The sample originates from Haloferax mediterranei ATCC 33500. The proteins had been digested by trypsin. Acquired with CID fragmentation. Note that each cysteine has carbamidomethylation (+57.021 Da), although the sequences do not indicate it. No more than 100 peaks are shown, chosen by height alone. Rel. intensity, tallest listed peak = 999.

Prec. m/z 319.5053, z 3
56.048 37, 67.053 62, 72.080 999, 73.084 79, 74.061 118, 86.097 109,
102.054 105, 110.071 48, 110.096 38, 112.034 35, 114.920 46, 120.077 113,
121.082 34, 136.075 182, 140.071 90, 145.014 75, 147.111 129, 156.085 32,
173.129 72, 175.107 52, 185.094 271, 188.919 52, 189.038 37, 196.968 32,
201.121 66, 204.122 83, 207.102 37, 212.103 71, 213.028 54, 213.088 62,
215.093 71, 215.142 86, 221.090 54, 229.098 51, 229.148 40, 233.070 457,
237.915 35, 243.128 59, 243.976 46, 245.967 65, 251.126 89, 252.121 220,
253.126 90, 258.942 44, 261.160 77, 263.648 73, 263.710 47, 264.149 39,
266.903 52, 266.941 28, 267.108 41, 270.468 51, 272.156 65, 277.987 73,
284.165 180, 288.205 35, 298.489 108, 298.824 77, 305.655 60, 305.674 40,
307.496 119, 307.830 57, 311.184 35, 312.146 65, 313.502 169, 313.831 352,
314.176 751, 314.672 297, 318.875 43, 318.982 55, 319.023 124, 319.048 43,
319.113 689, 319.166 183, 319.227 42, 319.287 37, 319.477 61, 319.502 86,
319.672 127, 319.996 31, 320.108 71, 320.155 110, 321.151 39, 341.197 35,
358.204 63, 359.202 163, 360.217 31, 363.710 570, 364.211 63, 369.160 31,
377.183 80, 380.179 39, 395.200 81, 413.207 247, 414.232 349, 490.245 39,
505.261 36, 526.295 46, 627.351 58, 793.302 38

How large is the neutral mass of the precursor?
The m/z less the proton mass (1.00728), all multiplied by 3, is 955.494 Da.

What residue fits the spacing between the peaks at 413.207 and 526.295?
The gap amounts to 113.088; the matching residue is leucine or isoleucine (L/I) at residue mass 113.084.

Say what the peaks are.
72.080  immonium V
73.084  immonium V isotope
74.061  y1++
86.097  immonium L/I
102.054  a1
110.071  immonium H
147.111  y1
173.129  int TV-CO
201.121  int TV
213.088  b2-H2O
263.648  y4++
264.149  y4++ isotope
267.108  int EH
284.165  y2
313.502  prec-H2O+++
313.831  prec-NH3+++
314.176  y5++
319.502  prec+++
363.710  y6++
364.211  y6++ isotope
395.200  y3-H2O
413.207  y3
414.232  y7++
526.295  y4
627.351  y5

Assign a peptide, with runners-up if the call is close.
ETVTIEHK (98%)